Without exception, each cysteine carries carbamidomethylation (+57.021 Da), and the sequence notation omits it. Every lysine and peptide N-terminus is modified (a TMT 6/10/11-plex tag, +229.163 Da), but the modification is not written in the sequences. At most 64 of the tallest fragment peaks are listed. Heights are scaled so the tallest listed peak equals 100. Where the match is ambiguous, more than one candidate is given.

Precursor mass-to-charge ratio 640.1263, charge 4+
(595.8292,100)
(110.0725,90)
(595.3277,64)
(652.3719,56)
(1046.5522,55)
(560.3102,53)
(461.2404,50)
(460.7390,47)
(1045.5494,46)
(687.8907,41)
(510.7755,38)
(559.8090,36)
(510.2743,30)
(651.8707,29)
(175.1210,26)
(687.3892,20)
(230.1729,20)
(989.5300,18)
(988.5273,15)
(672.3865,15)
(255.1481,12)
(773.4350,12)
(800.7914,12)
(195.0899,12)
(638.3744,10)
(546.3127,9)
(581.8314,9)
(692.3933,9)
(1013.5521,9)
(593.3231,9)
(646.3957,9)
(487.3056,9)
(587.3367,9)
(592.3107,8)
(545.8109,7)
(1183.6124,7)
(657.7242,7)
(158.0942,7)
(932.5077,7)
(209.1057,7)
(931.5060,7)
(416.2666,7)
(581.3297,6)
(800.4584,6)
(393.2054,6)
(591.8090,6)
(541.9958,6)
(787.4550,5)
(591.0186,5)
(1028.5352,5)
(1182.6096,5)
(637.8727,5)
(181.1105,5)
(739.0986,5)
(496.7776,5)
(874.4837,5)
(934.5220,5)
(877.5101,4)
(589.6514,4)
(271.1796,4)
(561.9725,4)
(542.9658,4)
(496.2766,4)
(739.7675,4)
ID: M(+31.99)LSVIEKPRPELSPFAPR [0.40]
Ions assigned:
158.0942  y1-NH3+
175.1210  y1+
230.1729  cleaved tag
255.1481  y2-NH3+
393.2054  b1+
541.9958  y12+++
587.3367  y5+
591.0186  b11+++
593.3231  b3+
646.3957  b7++
657.7242  b13+++
692.3933  b4+
739.0986  b15+++
787.4550  y7+
877.5101  b11-NH3++
934.5220  b6+
1013.5521  y9+

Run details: In terms of species, the sample is from Desulfitobacterium hafniense DCB-2. Conditions of this sample: strain: DCB-2; material: cells; extract: OFF-Gel peptide fraction; fraction: 12. The proteins had been digested by trypsin. Acquisition: HCD on Orbitrap Fusion Lumos.